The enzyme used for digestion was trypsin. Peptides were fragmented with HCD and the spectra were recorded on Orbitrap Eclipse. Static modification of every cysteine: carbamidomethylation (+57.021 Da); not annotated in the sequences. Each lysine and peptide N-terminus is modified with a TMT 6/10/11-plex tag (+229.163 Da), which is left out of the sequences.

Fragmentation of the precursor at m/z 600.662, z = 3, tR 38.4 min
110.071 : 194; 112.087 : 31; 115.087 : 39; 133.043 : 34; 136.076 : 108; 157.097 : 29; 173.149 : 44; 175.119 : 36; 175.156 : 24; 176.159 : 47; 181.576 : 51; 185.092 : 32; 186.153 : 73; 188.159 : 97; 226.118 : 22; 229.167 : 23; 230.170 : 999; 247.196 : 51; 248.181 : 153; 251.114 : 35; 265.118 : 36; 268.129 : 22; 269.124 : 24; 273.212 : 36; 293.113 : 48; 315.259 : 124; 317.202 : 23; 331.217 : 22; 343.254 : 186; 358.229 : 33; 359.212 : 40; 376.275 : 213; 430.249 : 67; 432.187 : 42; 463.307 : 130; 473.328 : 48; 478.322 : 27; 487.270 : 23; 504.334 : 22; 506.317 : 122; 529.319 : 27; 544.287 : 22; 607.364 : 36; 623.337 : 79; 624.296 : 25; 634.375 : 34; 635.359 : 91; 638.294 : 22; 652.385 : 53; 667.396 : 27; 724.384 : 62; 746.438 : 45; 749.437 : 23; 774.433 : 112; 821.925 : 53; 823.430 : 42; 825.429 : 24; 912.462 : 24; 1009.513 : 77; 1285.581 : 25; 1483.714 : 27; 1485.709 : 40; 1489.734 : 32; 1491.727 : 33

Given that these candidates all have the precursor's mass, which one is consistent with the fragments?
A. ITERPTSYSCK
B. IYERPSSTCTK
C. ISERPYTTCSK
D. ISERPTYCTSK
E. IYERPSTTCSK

Best fit: E

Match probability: 0.99
Peak annotations: 112.09 = immonium R-17 | 133.04 = immonium C(cam) | 136.08 = immonium Y | 230.17 = tag ion | 315.26 = a1 | 343.25 = b1 | 376.28 = y1 | 463.31 = y2 | 478.32 = a2 | 506.32 = b2 | 607.36 = a3 | 623.34 = y3 | 635.36 = b3 | 724.38 = y4 | 774.43 = b4-17 | 825.43 = y5 | 912.46 = y6 | 1009.51 = y7